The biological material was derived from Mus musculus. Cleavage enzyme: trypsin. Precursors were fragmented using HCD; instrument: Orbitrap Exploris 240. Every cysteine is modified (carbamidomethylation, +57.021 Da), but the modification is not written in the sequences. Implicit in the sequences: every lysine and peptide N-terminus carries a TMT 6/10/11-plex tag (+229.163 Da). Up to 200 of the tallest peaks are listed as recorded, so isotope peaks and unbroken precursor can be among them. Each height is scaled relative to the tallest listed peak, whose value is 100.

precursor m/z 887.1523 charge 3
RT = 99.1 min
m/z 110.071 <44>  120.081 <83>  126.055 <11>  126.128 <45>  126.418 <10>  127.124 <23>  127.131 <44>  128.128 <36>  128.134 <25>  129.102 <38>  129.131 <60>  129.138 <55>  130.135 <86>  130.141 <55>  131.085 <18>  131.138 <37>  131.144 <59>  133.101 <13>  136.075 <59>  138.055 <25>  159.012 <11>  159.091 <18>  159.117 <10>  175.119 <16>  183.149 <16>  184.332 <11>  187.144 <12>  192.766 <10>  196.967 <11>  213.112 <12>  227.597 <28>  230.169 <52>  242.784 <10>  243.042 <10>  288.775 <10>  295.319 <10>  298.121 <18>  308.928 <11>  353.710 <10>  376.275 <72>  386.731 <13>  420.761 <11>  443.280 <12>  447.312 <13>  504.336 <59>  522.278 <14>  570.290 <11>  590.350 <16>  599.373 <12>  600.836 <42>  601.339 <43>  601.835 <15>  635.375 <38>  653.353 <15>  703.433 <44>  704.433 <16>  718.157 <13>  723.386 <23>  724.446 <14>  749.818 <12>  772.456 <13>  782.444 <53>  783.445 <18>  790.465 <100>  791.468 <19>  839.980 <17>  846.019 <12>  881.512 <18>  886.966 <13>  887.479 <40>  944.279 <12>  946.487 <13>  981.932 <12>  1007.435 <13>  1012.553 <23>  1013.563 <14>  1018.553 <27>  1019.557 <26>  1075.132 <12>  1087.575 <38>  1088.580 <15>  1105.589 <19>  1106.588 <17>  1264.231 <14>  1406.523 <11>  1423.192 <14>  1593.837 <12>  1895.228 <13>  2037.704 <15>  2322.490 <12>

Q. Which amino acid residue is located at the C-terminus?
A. Lysine [K].

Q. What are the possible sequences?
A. NVFLSPMSISSALAMVFMGAK (99%)

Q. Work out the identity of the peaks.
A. [(790.465, "b5"), (130.135, "reporter"), (120.081, "imm. F"), (376.275, "y1"), (129.131, "reporter"), (131.144, "reporter"), (504.336, "y3"), (129.138, "reporter"), (130.141, "reporter"), (782.444, "y5"), (230.169, "intact tag"), (126.128, "reporter"), (703.433, "b4"), (127.131, "reporter"), (1087.575, "b8-18"), (635.375, "y4"), (131.138, "reporter"), (128.128, "reporter"), (1018.553, "b7"), (1019.557, "b7 M+1"), (128.134, "reporter"), (127.124, "reporter"), (1012.553, "y7"), (1105.589, "b8"), (791.468, "b5 M+1"), (881.512, "y6"), (783.445, "y5 M+1"), (1106.588, "b8 M+1"), (590.350, "b3"), (704.433, "b4 M+1"), (1088.580, "b8-18 M+1"), (1013.563, "y7 M+1"), (772.456, "b5-18"), (447.312, "y2"), (443.280, "b2")]

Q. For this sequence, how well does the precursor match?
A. With a calculated m/z of 887.1524, the error comes to -0.1 ppm.